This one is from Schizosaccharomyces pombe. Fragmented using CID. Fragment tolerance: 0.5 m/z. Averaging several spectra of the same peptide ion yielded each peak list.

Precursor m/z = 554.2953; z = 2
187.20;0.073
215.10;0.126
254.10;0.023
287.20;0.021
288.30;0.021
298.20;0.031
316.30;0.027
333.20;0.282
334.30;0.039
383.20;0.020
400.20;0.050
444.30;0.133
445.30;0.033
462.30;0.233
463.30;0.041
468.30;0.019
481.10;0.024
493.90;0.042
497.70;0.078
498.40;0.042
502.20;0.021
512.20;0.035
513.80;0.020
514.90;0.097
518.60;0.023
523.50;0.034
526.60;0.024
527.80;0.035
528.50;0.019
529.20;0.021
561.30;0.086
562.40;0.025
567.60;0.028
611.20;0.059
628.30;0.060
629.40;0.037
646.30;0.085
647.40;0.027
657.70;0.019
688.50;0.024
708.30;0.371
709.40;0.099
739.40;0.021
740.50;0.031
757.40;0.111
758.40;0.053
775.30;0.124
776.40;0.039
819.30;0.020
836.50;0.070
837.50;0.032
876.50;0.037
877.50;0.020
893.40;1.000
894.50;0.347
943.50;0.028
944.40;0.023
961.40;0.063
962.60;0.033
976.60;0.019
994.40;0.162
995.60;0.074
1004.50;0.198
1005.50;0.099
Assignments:
333.20,y2
462.30,y3
561.30,y4
708.30,y5
836.50,y6
893.40,y7
994.40,y8
497.70,y8^2
215.10,b2
400.20,b4
646.30,b6
775.30,b7
961.40,b8
819.30,y6-NH3
254.10,b3-H2O
383.20,b4-NH3
529.20,b5-H2O
628.30,b6-H2O
757.40,b7-H2O
943.50,b8-H2O
187.20,a2
463.30,y3+i
562.40,y4+i
647.40,b6+i
709.40,y5+i
776.40,b7+i
837.50,y6+i
894.50,y7+i
962.60,b8+i
995.60,y8+i
Sequence: LTGQFVEWK (0.99)
Mods: none | Chemical formula: C53H78N12O14 | Calculated monoisotopic mass: 1106.5760 Da | Bonds covered: 8 of 8 | Stretches of unproven order: none